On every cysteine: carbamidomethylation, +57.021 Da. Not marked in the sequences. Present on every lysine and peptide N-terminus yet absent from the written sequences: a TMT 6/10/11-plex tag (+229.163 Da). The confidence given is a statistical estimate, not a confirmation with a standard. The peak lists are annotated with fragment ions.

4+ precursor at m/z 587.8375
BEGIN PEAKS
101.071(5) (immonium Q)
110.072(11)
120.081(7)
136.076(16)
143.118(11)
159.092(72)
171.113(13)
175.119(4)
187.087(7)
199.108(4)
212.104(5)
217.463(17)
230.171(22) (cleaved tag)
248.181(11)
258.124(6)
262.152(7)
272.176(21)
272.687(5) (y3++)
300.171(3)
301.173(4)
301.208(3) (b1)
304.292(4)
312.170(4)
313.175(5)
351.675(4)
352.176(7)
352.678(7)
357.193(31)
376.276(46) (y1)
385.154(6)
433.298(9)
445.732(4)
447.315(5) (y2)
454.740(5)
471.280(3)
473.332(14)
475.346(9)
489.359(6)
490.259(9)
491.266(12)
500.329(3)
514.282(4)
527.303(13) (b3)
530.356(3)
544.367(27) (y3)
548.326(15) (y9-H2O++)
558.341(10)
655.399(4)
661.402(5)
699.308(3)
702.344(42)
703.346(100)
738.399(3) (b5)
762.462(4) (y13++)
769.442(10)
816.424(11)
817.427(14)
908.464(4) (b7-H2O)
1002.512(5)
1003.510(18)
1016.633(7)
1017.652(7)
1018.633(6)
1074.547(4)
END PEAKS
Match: APEPNSTLVPTPTAAQPAK
Estimated confidence: 0.90
Formula: C99[13C]8H176N24[15N]2O32
Protein match: SEC24 homolog B, COPII coat complex component (Sec24b, A0ABK0LR69)
Protein's organism: Rattus norvegicus
Measured neutral mass: 2347.321 Da
Order not fixed by the main ion series: P2-E3, P4-N5, T7-Q16

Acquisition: Biological source: Rattus norvegicus. Conditions of this sample: material: adenohypophysis; multiplexed conditions: negative control and GnRH (gonadorelin) treated. Digested with trypsin. Spectra from Q Exactive HF, fragmentation method HCD.